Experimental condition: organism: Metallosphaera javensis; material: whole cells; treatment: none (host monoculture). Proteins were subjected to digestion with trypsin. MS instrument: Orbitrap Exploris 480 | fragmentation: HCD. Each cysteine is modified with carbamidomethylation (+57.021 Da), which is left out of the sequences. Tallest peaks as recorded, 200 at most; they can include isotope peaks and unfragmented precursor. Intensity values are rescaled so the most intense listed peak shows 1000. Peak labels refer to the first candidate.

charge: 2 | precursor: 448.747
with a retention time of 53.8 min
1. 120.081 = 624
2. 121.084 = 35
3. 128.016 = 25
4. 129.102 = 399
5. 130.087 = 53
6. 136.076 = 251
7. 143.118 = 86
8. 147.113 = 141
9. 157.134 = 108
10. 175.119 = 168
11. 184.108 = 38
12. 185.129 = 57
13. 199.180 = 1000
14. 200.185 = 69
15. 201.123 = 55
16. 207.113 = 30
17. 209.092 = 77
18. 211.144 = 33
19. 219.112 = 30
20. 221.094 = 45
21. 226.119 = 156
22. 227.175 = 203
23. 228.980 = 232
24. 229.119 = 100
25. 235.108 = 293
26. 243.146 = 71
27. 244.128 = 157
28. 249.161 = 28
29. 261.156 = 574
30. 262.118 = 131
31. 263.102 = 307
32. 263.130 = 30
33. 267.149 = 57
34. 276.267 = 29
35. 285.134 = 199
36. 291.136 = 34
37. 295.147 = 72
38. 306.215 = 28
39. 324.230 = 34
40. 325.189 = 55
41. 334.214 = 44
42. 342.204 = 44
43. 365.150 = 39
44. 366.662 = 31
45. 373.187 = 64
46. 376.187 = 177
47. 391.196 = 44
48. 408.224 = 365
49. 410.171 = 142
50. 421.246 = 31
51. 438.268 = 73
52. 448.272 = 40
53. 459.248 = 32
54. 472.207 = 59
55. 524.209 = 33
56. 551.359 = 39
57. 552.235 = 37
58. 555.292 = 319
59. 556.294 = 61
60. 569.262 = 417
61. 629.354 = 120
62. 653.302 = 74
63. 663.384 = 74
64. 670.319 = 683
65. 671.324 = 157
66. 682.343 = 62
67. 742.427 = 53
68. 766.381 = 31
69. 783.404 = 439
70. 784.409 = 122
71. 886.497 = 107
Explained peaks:
immonium F: 120.081
immonium F 13C: 121.084
y1-H2O: 129.102
y1-NH3: 130.087
y1: 147.113
a2: 199.180
a2 13C: 200.185
int. LD-CO: 201.123
b2: 227.175
int. LD: 229.119
int. DF-CO: 235.108
y2-H2O: 243.146
y2-NH3: 244.128
y2: 261.156
int. FN: 262.118
int. DF: 263.102
int. FF-CO: 267.149
int. FF: 295.147
b3: 342.204
int. LDF: 376.187
y3-NH3: 391.196
y3: 408.224
int. DFF: 410.171
y4: 555.292
y4 13C: 556.294
y5: 670.319
y5 13C: 671.324
y6-NH3: 766.381
y6: 783.404
y6 13C: 784.409
Proposed peptide: ILDFFNK - 0.99
Mods: none
Elemental formula: C44H65N9O11
Intensity explained: 68%
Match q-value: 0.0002
Probably co-isolated: NPILLLIPCHR, charge 3, m/z 449.26; its peaks: y1 175.119, b3 325.189, b4 438.268, y3 472.207, b5 551.359, y4 569.262, y5 682.343